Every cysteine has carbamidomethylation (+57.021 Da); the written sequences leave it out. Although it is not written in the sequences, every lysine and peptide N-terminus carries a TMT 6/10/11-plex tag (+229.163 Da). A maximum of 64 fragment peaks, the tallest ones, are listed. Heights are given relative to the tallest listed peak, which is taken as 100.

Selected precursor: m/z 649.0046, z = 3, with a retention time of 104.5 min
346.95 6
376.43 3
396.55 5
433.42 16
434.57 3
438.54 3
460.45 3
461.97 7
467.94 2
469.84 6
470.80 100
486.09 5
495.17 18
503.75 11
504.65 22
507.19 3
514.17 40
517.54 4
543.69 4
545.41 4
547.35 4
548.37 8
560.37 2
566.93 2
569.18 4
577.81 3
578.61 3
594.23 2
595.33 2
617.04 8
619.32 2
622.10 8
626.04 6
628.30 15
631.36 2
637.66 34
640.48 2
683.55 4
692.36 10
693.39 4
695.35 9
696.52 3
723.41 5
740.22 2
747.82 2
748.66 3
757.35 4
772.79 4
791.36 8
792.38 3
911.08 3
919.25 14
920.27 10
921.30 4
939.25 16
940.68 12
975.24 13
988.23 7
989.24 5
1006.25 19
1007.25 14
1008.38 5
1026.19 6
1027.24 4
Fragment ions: y2 433.42; y2 isotope 434.57; b7^2 503.75; y7^2 514.17; b3 545.41; y3 548.37; y8^2 577.81; b4 692.36; b4 isotope 693.39; y4 695.35; y4 isotope 696.52; b5 791.36; b5 isotope 792.38; b6 919.25; b6 isotope 920.27; y6 939.25; b7 1006.25; b7 isotope 1007.25
Candidate peptides:
- MAIM[+15.9949]VQSPM[+15.9949]FDGK - very likely
- M[+15.9949]AIMVQSPM[+15.9949]FDGK - long shot
The doubt is over which residue is modified.
Mods: oxidation on M4 and oxidation on M9
Theoretical neutral mass: 1943.9925 Da
Neutral mass: 1943.992 Da
Order not shown by the fragments: M1-I3, P8-M9, G12-K13

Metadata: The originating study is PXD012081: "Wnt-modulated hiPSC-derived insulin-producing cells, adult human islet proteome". Species of origin: Homo sapiens. The sample: run type: fraction series; material: hiPSC-derived pancreatic endocrine cells and adult pancreatic islets (mixed in TMT pool); extract: basic pH reversed-phase peptide fraction. Protein cleavage by trypsin. The instrument in this experiment was Orbitrap Fusion; ions were fragmented by CID. MS2 resolution: low (0.5 m/z tolerance).